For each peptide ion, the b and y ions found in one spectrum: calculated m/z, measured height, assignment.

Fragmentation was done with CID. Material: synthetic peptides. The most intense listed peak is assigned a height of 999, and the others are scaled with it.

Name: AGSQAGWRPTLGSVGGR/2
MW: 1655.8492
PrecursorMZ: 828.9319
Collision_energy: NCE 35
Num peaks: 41
289.162 20 y3
344.156 26 b4
388.230 55 y4
407.701 14 b8²⁺
415.194 46 b5
422.238 16 y9²⁺
456.228 15 b9²⁺
472.215 26 b6
475.262 48 y5
500.288 29 y10²⁺
532.284 154 y6
563.294 19 b11²⁺
591.804 26 b12²⁺
593.328 58 y11²⁺
621.839 136 y12²⁺
635.320 23 b13²⁺
645.368 95 y7
657.357 112 y13²⁺
658.294 102 b7
713.365 28 b15²⁺
721.387 124 y14²⁺
741.876 64 b16²⁺
746.416 73 y8
764.903 234 y15²⁺
793.413 128 y16²⁺
814.395 480 b8
843.468 999 y9
911.448 17 b9
999.569 20 y10
1012.496 80 b10
1125.580 150 b11
1182.601 133 b12
1185.649 1 y11
1242.670 22 y12
1269.633 91 b13
1313.707 12 y13
1368.702 155 b14
1425.723 39 b15
1441.766 4 y14
1482.745 141 b16
1528.798 15 y15

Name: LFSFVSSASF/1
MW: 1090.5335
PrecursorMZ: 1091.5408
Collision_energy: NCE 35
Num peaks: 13
348.192 4 b3
411.187 21 y4
495.260 58 b4
498.219 66 y5
594.329 215 b5
597.288 214 y6
681.361 159 b6
744.356 78 y7
768.393 159 b7
831.388 117 y8
839.430 999 b8
926.462 828 b9
978.457 48 y9

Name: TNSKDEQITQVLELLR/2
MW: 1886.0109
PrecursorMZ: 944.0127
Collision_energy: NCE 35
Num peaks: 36
288.203 29 y2
303.130 14 b3
401.287 177 y3
431.225 24 b4
486.298 11 y8²⁺
530.330 252 y4
546.252 120 b5
573.275 1 b10²⁺
606.869 4 y10²⁺
643.414 370 y5
671.390 10 y11²⁺
675.294 106 b6
679.352 4 b12²⁺
728.904 3 y12²⁺
742.482 283 y6
792.951 209 y13²⁺
800.415 4 b14²⁺
803.353 112 b7
836.467 440 y14²⁺
870.541 270 y7
893.489 30 y15²⁺
916.437 287 b8
971.588 999 y8
1017.485 89 b9
1084.672 502 y9
1145.543 73 b10
1212.731 403 y10
1244.612 121 b11
1341.774 361 y11
1357.696 107 b12
1456.801 485 y12
1486.738 76 b13
1584.896 16 y13
1599.822 62 b14
1671.928 16 y14
1712.906 91 b15

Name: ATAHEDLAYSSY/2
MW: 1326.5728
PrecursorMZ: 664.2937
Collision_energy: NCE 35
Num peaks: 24
244.129 1 b3
269.113 229 y2
313.132 16 b6²⁺
356.145 304 y3
381.188 12 b4
405.193 5 b8²⁺
486.725 116 b9²⁺
510.231 10 b5
519.209 298 y4
530.241 84 b10²⁺
573.757 235 b11²⁺
578.251 5 y10²⁺
590.246 109 y5
625.258 63 b6
703.330 19 y6
738.342 183 b7
809.379 559 b8
818.357 6 y7
947.399 35 y8
972.442 999 b9
1059.474 298 b10
1084.458 3 y9
1146.506 84 b11
1155.495 4 y10

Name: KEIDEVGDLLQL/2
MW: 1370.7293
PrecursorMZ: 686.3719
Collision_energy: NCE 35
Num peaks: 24
258.145 15 b2
260.160 216 y2
371.229 75 b3
373.245 73 y3
386.198 5 b7²⁺
443.711 16 b8²⁺
486.256 165 b4
486.329 165 y4
500.253 97 b9²⁺
556.795 251 b10²⁺
601.356 68 y5
615.298 172 b5
620.825 999 b11²⁺
658.377 493 y6
714.367 543 b6
757.445 129 y7
771.388 52 b7
886.415 203 b8
886.488 203 y8
999.499 398 b9
1001.515 50 y9
1112.583 741 b10
1114.599 12 y10
1240.642 29 b11

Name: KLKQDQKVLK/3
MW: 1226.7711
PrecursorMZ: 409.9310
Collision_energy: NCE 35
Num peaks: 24
147.113 91 y1
180.136 2 y3²⁺
242.186 28 b2
244.184 6 y4²⁺
260.197 47 y2
307.187 186 b5²⁺
308.213 470 y5²⁺
359.265 121 y3
365.727 82 y6²⁺
370.281 89 b3
371.216 61 b6²⁺
429.756 31 y7²⁺
435.264 47 b7²⁺
484.798 255 b8²⁺
487.360 132 y4
493.803 370 y8²⁺
498.340 97 b4
541.340 349 b9²⁺
550.345 999 y9²⁺
613.367 423 b5
615.419 67 y5
730.446 22 y6
741.425 15 b6
858.504 9 y7

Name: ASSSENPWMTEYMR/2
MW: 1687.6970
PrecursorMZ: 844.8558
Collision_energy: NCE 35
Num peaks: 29
306.159 24 y2
333.140 4 b4
462.183 25 b5
469.223 90 y3
508.720 2 y7²⁺
557.246 20 y8²⁺
576.226 116 b6
598.265 108 y4
614.268 39 y9²⁺
673.279 11 b7
678.789 7 y10²⁺
699.313 286 y5
722.305 31 y11²⁺
765.821 75 y12²⁺
809.337 21 y13²⁺
830.354 177 y6
859.358 97 b8
990.399 101 b9
1016.433 73 y7
1091.446 36 b10
1113.486 999 y8
1220.489 40 b11
1227.529 318 y9
1356.571 46 y10
1383.552 21 b12
1443.603 25 y11
1514.593 19 b13
1530.635 8 y12
1617.667 1 y13